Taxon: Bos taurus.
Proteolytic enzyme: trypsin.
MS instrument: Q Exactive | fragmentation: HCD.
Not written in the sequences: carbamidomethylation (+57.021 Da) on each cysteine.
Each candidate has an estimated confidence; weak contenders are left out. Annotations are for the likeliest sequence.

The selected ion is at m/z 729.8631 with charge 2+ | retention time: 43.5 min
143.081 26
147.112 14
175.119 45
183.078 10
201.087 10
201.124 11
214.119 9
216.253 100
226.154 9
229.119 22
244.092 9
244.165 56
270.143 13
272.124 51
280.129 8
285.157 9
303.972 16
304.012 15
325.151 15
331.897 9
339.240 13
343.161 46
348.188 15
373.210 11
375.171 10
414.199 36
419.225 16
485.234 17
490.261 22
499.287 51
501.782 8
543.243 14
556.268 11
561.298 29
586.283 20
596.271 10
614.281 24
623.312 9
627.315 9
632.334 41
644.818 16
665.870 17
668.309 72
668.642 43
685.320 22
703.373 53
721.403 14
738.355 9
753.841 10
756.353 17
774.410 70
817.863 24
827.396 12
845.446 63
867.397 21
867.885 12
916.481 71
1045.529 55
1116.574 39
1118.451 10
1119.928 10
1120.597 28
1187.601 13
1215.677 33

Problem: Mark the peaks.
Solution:
- y1, 147.112
- y4, 348.188
- y5, 419.225
- y6, 490.261
- y7, 561.298
- y8, 632.334
- y9, 703.373
- y10, 774.410
- y11, 845.446
- y12, 916.481
- y13, 1045.529
- y14, 1116.574
- y15, 1187.601
- b2, 143.081
- b3, 272.124
- b4, 343.161
- b5, 414.199
- b6, 543.243
- b7, 614.281
- b8, 685.320
- b9, 756.353
- b10, 827.396
- b4-18, 325.151
- b7-18, 596.271
- a7, 586.283
- internal AE-18, 183.078
- internal AE, 201.087
- internal AAA, 214.119
- internal AAAA, 285.157

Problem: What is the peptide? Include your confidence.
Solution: AAEAAEAAAAAAAAGSGK 99%

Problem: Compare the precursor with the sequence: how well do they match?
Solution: Calculated m/z 729.8628 implies an error of +0.4 ppm.

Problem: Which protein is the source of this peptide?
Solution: Zinc finger TRAF-type-containing protein 1 (ZFTRAF1, P0DW91), residues 89 to 106 (other genes whose proteins hold it: 1).

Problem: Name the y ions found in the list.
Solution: y1, y4, y5, y6, y7, y8, y9, y10, y11, y12, y13, y14 and y15.

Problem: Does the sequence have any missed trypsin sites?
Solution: It has none.